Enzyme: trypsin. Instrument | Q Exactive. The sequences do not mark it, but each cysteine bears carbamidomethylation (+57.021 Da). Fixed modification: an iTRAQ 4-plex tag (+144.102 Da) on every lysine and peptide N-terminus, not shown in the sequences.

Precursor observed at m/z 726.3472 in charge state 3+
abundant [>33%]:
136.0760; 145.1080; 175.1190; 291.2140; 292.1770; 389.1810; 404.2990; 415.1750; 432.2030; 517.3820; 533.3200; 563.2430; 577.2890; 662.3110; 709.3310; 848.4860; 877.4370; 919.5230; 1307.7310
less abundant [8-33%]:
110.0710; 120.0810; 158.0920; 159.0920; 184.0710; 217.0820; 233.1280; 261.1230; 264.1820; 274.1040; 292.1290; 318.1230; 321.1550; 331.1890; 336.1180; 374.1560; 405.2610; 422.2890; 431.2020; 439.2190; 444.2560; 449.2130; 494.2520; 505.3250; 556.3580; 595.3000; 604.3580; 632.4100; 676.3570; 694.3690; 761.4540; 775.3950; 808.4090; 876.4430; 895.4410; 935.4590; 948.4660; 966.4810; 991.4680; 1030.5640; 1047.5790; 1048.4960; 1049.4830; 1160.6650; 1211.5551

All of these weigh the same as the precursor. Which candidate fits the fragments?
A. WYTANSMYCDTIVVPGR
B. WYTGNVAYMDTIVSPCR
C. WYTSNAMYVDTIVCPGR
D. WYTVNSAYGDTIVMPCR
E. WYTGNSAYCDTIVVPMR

Answer: D (WYTVNSAYGDTIVMPCR). Per candidate, the matched b and y ions number 4 for A, 5 for B, 4 for C, 16 for D and 4 for E.

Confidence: confident
Annotation: 136.08 is imm Y | 145.11 is intact tag | 158.09 is y1-NH3+ | 159.09 is imm W | 175.12 is y1+ | 217.08 is int(DT) | 274.10 is int(GDT) | 292.13 is int(AYG) | 318.12 is y2-NH3+ | 331.19 is b1+ | 336.12 is int(YGD) | 415.18 is y3-NH3+ | 432.20 is y3+ | 494.25 is b2+ | 563.24 is y4+ | 577.29 is b3-H2O+ | 595.30 is b3+ | 662.31 is y5+ | 676.36 is b4-H2O+ | 694.37 is b4+ | 775.40 is y6+ | 808.41 is b5+ | 876.44 is y7+ | 877.44 is b6-H2O+ | 895.44 is b6+ | 948.47 is b7-H2O+ | 966.48 is b7+ | 991.47 is y8+ | 1048.50 is y9+ | 1211.56 is y10+